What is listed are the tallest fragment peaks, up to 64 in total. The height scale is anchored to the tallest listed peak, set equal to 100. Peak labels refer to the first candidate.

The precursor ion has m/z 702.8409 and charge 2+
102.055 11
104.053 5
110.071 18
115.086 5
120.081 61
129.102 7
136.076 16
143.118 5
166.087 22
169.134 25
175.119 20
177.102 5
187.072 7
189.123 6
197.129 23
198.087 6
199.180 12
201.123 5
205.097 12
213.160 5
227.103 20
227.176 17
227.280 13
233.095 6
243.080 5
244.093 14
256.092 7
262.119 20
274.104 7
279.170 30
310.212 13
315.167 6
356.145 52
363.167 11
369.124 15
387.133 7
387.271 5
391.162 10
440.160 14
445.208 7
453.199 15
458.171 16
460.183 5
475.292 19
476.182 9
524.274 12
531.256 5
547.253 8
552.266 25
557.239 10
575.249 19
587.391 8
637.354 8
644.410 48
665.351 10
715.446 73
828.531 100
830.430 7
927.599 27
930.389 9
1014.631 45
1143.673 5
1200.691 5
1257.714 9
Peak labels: imm(F) at 120.08; internal PEE at 356.15; y2 at 279.17; internal PEEPV at 552.27; y1 at 166.09; b6 at 575.25; y4 at 475.29; b5-H2O at 458.17; internal PEEP at 453.20; internal PVL at 310.21; a1 at 102.06; internal PEEPVL at 665.35; b6-H2O at 557.24; b9 at 930.39; b5 at 476.18; a6 at 547.25; y7 at 830.43; b4-H2O at 387.13; internal GSAV at 315.17; a2 at 233.10; imm(M) at 104.05; b2-H2O at 243.08
Potential peptides: {"EMGSAVPEEPVLF": 0.90}
Modified residues: none
Elemental formula: C63H97N13O21S
Theoretical neutral mass: 1403.6643 Da
Error: +2.1 ppm
Matched intensity: 35%
Bonds covered: 5 of 12

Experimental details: The protease here was trypsin. MS2 fragmentation method: HCD.